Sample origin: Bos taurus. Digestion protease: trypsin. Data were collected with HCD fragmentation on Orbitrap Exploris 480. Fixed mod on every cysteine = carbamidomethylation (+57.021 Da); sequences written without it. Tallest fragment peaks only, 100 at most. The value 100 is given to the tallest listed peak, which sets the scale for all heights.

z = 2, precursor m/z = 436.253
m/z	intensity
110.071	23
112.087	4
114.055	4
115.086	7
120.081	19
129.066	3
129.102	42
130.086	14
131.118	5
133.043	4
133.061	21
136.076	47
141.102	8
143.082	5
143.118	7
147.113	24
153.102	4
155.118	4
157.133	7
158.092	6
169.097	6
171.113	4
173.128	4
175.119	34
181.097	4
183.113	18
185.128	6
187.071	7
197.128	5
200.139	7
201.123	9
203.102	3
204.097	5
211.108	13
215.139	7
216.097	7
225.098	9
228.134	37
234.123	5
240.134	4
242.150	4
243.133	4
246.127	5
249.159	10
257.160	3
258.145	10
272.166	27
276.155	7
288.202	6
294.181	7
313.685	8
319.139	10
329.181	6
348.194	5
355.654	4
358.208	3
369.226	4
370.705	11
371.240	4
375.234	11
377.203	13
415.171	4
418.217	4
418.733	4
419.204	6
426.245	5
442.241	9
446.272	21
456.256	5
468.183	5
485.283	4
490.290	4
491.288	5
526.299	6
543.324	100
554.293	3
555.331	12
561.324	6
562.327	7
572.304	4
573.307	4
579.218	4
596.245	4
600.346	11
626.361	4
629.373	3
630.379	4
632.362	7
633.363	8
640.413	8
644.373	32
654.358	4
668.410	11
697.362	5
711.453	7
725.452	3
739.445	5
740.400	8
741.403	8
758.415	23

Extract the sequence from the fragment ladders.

The precursor, m/z 436.253 with charge state 2+, has neutral mass 870.491 Da.

Starting from water plus a proton (19.018), the y series reads from the C-terminus:
y1 175.119: +156.101 = R
y2 288.202: +113.083 = L/I
y3 375.234: +87.032 = S
y4 446.272: +71.038 = A
y5 543.324: +97.052 = P
y6 644.373: +101.049 = T
y7 758.415: +114.042 = N
Final y -> MH+: 113.08 = L/I

The b ions, taken from the N-terminus, build up from a proton (1.007):
b2 228.134: +227.127 = a gap that fits A + R, or L/I + N, or Q + V (order open)
b3 329.181: +101.047 = T

Matched to LNTPASLR, 870.492 Da calc. Note that the steps do not separate L from I.

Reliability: confident, 99%
Peak annotations:
112.087 → immonium R-NH3
158.092 → y1-NH3
175.119 → y1
200.139 → a2
211.108 → b2-NH3
228.134 → b2
272.166 → y5 2+
288.202 → y2
313.685 → y6-H2O 2+
329.181 → b3
358.208 → y3-NH3
370.705 → y7-H2O 2+
375.234 → y3
446.272 → y4
526.299 → y5-NH3
543.324 → y5
626.361 → y6-H2O
644.373 → y6
740.400 → y7-H2O
758.415 → y7